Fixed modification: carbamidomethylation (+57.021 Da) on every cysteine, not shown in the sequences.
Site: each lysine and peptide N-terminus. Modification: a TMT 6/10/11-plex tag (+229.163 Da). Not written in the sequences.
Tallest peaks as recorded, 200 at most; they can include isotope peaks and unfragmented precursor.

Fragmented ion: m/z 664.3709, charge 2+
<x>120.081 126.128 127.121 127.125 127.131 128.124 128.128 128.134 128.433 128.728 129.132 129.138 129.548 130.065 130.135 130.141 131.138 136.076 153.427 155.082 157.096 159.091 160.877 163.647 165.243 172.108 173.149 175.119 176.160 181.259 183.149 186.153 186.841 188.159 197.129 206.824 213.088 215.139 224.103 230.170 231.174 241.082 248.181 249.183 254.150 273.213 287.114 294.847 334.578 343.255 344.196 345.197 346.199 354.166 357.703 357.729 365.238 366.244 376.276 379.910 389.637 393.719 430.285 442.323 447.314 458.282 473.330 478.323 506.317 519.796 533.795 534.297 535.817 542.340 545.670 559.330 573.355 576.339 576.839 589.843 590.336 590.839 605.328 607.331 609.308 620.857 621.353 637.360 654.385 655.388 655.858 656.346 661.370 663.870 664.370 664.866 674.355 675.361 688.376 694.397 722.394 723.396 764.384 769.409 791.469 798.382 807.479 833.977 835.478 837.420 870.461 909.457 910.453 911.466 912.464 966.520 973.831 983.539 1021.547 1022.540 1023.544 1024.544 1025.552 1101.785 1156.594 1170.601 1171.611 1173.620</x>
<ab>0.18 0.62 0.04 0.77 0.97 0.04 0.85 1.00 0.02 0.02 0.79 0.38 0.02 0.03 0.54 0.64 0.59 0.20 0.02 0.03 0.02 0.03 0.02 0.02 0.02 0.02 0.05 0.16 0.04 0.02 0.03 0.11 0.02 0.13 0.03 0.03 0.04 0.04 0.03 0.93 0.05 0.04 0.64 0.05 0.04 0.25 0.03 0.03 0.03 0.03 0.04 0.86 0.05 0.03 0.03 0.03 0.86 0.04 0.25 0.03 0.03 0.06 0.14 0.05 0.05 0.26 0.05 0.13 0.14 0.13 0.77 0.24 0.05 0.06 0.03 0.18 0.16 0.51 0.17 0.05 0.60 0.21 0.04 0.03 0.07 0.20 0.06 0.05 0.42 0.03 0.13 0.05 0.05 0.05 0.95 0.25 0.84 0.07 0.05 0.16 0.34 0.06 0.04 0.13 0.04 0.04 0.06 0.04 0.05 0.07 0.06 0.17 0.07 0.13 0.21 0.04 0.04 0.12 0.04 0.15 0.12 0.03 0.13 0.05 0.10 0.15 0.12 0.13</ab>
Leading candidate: DLESMFK
ID confidence: medium, 70%
Next best: something unlisted (very low, 30%)
Assigned peaks:
ion	m/z
reporter	128.134
reporter	127.131
prec²⁺	664.370
tag ion	230.170
b1	345.197
reporter	128.128
b4	674.355
reporter	129.132
reporter	127.125
reporter	130.141
reporter	126.128
reporter	131.138
reporter	130.135
y3	654.385
reporter	129.138
b2	458.282
y1	376.276
prec²⁺ isotope	664.866
a3	559.330
immonium F	120.081
a2	430.285
y2-NH3	506.317
prec-NH3²⁺	655.858
y6	983.539
b4 isotope	675.361
y5	870.461
tag ion isotope	231.174
y3-NH3	637.360
b4-H2O	656.346
b1 isotope	346.199
y6-NH3	966.520
reporter	128.124
reporter	127.121
y3 isotope	655.388

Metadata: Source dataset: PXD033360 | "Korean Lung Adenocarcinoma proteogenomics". Sampled organism(s): Homo sapiens. Sample details: material: lung tissue; clinical group: never-smoker lung adenocarcinoma without EGFR or ALK alteration; extract: tryptic peptides, high-pH reversed-phase fraction, global proteome; fraction: 4. Peptides were produced with trypsin as the protease. Spectra were acquired by HCD fragmentation; the instrument was Q Exactive.